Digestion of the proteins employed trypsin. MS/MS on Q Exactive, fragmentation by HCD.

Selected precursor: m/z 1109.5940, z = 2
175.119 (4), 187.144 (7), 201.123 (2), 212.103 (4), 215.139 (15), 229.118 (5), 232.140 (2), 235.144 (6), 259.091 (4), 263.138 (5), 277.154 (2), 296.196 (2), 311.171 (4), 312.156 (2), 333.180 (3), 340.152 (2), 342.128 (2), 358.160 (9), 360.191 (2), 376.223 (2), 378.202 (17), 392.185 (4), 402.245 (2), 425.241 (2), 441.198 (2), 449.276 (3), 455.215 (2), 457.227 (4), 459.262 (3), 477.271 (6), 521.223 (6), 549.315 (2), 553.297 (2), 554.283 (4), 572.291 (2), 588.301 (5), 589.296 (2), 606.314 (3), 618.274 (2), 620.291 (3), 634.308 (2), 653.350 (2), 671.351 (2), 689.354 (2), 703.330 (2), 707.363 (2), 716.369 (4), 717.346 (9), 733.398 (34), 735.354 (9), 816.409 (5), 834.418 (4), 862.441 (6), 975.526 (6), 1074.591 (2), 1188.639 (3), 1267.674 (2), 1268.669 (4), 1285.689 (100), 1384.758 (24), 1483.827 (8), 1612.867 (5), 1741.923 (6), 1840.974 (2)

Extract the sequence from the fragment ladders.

The neutral mass is 2217.173 Da for the 2+ precursor at m/z 1109.5940.

Reading the y ions from the C-terminus, with water plus a proton (19.018) as the start:
y1 175.119: +156.101 = R
y2 232.140: +57.021 = G
y4 402.245: +170.105 = possibly A + V, or G + L/I (order not shown)
y5 549.315: +147.070 = F
y7 733.398: +184.083 = possibly P + S (order not shown)
y8 862.441: +129.043 = E
y9 975.526: +113.085 = L/I
y10 1074.591: +99.065 = V
y11 1188.639: +114.048 = N
y12 1285.689: +97.050 = P
y13 1384.758: +99.069 = V
y14 1483.827: +99.069 = V
y15 1612.867: +129.040 = E
y16 1741.923: +129.056 = E
y17 1840.974: +99.051 = V
What is left from the last y ion to MH+: 377.21 = a gap that this step does not resolve

The b ladder begins at 1.007 (a proton) and is read from the N-terminus:
b2 215.139: +214.132 = possibly L/I + T (order not shown)
b3 378.202: +163.063 = Y
b4 477.271: +99.069 = V
b5 606.314: +129.043 = E
b6 735.354: +129.040 = E
b7 834.418: +99.064 = V

Together the steps give <214.132>YVEEVVPNVLE<184.083>F<170.105>GR, with each open stretch written as its mass. Any L could be I.

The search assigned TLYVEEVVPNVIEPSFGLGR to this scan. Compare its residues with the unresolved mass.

TL accounts for the 214.132 gap (calc. 214.132).
PS accounts for the 184.083 gap (calc. 184.085).
GL accounts for the 170.105 gap (calc. 170.106).
Its calculated mass is 2217.168 Da, and the precursor gives 2217.173.

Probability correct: 0.99
Annotated peaks:
| m/z | ion |
|---|---|
| 175.119 | y1 |
| 232.140 | y2 |
| 402.245 | y4 |
| 549.315 | y5 |
| 733.398 | y7 |
| 862.441 | y8 |
| 975.526 | y9 |
| 1074.591 | y10 |
| 1188.639 | y11 |
| 1285.689 | y12 |
| 1384.758 | y13 |
| 1483.827 | y14 |
| 1612.867 | y15 |
| 1741.923 | y16 |
| 1840.974 | y17 |
| 215.139 | b2 |
| 378.202 | b3 |
| 477.271 | b4 |
| 606.314 | b5 |
| 735.354 | b6 |
| 834.418 | b7 |
| 716.369 | y7-NH3 |
| 1267.674 | y12-H2O |
| 1268.669 | y12-NH3 |
| 360.191 | b3-H2O |
| 459.262 | b4-H2O |
| 588.301 | b5-H2O |
| 717.346 | b6-H2O |
| 816.409 | b7-H2O |
| 187.144 | a2 |
| 449.276 | a4 |
| 707.363 | a6 |
| 201.123 | int VE-CO |
| 212.103 | int PN |
| 229.118 | int VE |
| 235.144 | int YV-CO |
| 259.091 | int EE |
| 263.138 | int YV |
| 277.154 | int LY |
| 296.196 | int VVP |
| 311.171 | int VPN |
| 340.152 | int VEE-H2O |
| 358.160 | int VEE |
| 376.223 | int LYV |
| 425.241 | int EVVP |
| 457.227 | int VEEV |
| 521.223 | int YVEE |
| 553.297 | int PNVIE |